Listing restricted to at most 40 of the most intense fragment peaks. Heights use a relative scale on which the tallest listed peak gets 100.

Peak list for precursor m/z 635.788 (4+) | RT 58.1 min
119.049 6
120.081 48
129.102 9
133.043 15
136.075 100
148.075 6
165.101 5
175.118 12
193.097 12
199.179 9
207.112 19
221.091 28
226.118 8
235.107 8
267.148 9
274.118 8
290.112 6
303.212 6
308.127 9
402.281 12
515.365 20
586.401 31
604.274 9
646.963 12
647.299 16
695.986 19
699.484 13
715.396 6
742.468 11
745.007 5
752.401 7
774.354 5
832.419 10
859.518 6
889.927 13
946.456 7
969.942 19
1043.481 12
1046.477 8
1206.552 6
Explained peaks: F immonium = 120.081, C(cam) immonium = 133.043, Y immonium = 136.075, y1 = 175.118, a2 = 193.097, int SF-CO = 207.112, b2 = 221.091, int SF = 235.107, b3-H2O = 290.112, y2 = 303.212, y3 = 402.281, y4 = 515.365, y5 = 586.401, y17+++ = 646.963, y17+++ iso1 = 647.299, y18+++ = 695.986, y6 = 699.484, y19+++ = 745.007, y14++ = 752.401, y15++ = 832.419, y7 = 859.518, y16++ = 889.927, y17++ = 969.942, y18++ = 1043.481
Putative peptide: YGSFFC(+57.02)DC(+57.02)GAKEDGSC(+57.02)LALVKR, confident, 99%
Elemental formula: C108H166N30O35S3
Calculated mass: 2539.1294 Da
Intensity explained: 79%
Bond coverage: 14 of 21
Species: Homo sapiens
Precursor neutral mass: 2539.123 Da

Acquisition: The sample was prepared from Homo sapiens. Recorded for this sample: extract: whole proteome; method: triplex SILAC (light/medium/heavy), basic reversed-phase fractionation, Q Exactive; silac mix: light lenalidomide 1 uM, medium lenalidomide 10 uM, heavy DMSO; fraction: 13. Digestion enzyme: trypsin. Peptide fragmentation: HCD.